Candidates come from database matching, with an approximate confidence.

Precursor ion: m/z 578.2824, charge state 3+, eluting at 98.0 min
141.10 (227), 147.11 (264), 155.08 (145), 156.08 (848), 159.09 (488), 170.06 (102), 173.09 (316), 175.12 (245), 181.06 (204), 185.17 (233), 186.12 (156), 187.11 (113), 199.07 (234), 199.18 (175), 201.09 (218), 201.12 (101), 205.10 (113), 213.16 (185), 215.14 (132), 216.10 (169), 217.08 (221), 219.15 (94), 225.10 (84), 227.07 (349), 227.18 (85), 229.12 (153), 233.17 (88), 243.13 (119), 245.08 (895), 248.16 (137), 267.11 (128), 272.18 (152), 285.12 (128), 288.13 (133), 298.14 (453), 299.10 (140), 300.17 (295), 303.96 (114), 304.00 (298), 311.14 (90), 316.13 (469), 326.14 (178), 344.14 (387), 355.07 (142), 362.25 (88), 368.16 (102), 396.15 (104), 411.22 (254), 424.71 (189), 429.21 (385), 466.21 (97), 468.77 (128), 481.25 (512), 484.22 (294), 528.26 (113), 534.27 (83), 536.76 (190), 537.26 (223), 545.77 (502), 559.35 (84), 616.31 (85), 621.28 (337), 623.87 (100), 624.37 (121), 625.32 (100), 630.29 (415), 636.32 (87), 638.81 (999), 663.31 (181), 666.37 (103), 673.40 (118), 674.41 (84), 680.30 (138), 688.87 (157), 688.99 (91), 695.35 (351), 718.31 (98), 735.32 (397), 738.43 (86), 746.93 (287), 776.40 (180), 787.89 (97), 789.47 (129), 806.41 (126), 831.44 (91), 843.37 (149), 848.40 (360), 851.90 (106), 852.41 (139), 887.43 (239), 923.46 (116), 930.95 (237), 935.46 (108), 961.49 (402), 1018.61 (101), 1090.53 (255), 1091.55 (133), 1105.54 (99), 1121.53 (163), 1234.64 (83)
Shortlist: {"EDVIWELLNHAQEH": "99%"}
Modified residues: none
Error: +2.1 ppm
Intensity explained: 56%
From protein: Serotransferrin (TF, Q29443)
Organism: Bos taurus
Precursor neutral mass: 1731.825 Da
Specificity: one end was not made by the enzyme
Residues whose order the peaks leave open: E1-D2, A11-Q12
Peak assignments: 156.08 = y1, 285.12 = y2, 484.22 = y4, 311.14 = y5++, 735.32 = y6, 368.16 = y6++, 848.40 = y7, 424.71 = y7++, 961.49 = y8, 481.25 = y8++, 1090.53 = y9, 545.77 = y9++, 638.81 = y10++, 695.35 = y11++, 245.08 = b2, 344.14 = b3, 625.32 = b10++, 267.11 = y2-H2O, 396.15 = y3-NH3, 466.21 = y4-H2O, 536.76 = y9-H2O++, 630.29 = y10-NH3++, 227.07 = b2-H2O, 326.14 = b3-H2O, 616.31 = b10-H2O++, 217.08 = a2, 185.17 = internal-VI-CO, 199.18 = internal-LL-CO, 213.16 = internal-VI, 215.14 = internal-EL-CO, 227.18 = internal-LL, 243.13 = internal-EL, 272.18 = internal-IW-CO, 288.13 = internal-WE-CO, 300.17 = internal-IW, 316.13 = internal-WE, 429.21 = internal-IWE, 159.09 = imm W, 537.26 = y9-H2O++ isotope

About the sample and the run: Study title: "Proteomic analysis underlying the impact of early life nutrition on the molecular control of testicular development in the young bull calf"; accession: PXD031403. Sample: Bos taurus. Sample details: material: testes parenchyma. The proteins were cleaved with trypsin. Acquisition: HCD on Q Exactive.